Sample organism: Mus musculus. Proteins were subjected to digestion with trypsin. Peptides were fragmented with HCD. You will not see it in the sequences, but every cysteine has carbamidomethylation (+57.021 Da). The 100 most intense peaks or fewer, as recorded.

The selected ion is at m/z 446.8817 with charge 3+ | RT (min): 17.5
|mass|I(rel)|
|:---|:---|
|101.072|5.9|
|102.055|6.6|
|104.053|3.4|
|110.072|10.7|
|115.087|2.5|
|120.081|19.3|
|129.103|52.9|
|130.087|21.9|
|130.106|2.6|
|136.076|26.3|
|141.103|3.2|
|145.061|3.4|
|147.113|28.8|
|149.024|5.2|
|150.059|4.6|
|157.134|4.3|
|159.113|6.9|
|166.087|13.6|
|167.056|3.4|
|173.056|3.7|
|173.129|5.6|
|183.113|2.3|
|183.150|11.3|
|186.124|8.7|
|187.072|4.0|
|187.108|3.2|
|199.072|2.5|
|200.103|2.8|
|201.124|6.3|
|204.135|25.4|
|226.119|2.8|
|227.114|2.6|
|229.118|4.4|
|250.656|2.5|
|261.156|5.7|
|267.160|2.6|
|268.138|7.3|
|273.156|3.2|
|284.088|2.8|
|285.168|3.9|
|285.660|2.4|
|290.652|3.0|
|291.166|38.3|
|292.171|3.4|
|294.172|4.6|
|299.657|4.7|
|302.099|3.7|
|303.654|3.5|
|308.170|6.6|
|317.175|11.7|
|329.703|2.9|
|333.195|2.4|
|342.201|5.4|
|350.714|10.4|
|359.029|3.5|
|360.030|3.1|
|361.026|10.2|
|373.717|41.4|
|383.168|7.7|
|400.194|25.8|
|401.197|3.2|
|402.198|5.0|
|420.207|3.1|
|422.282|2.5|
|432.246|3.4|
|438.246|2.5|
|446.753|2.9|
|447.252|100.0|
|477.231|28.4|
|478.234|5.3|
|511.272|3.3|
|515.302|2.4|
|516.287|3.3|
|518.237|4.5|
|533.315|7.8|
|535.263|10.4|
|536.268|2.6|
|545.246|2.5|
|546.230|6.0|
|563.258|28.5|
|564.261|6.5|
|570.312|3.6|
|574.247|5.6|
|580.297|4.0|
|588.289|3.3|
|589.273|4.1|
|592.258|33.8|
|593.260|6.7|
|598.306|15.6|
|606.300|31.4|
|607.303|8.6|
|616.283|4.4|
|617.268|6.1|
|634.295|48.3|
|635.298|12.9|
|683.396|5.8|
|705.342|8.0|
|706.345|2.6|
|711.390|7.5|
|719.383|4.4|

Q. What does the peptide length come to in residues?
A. Length: 12 residues.

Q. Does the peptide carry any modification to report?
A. The answer is no.

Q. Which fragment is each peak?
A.
| m/z | ion |
|---|---|
| 101.072 | a1 |
| 102.055 | immonium E |
| 129.103 | y1-18 |
| 130.087 | y1-17 |
| 130.106 | y1-18 13C |
| 136.076 | immonium Y |
| 145.061 | int(SG) |
| 147.113 | y1 |
| 173.056 | int(DG) |
| 186.124 | y2-18 |
| 187.072 | int(GE) |
| 187.108 | y2-17 |
| 201.124 | int(LD-28) |
| 204.135 | y2 |
| 229.118 | int(LD) |
| 267.160 | b2-18 |
| 268.138 | b2-17 |
| 273.156 | y3-18 |
| 284.088 | int(DGE-18) |
| 285.168 | b2 |
| 291.166 | y3 |
| 292.171 | y3 13C |
| 302.099 | int(DGE) |
| 383.168 | b3-17 |
| 400.194 | b3 |
| 401.197 | b3 13C |
| 402.198 | y4-18 |
| 420.207 | y4 |
| 477.231 | y5 |
| 478.234 | y5 13C |
| 535.263 | a4 |
| 536.268 | a4 13C |
| 545.246 | b4-18 |
| 546.230 | b4-17 |
| 563.258 | b4 |
| 564.261 | b4 13C |
| 574.247 | y6-18 |
| 592.258 | y6 |
| 593.260 | y6 13C |
| 606.300 | a5 |
| 607.303 | a5 13C |
| 616.283 | b5-18 |
| 617.268 | b5-17 |
| 634.295 | b5 |
| 635.298 | b5 13C |
| 705.342 | y7 |
| 706.345 | y7 13C |

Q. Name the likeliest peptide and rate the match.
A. QRDYALDGESGK
Chance of being right: 0.99
Other possibilities: none

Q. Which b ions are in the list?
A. b2, b3, b4 and b5.

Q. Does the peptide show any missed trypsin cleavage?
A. missed=1; after R2.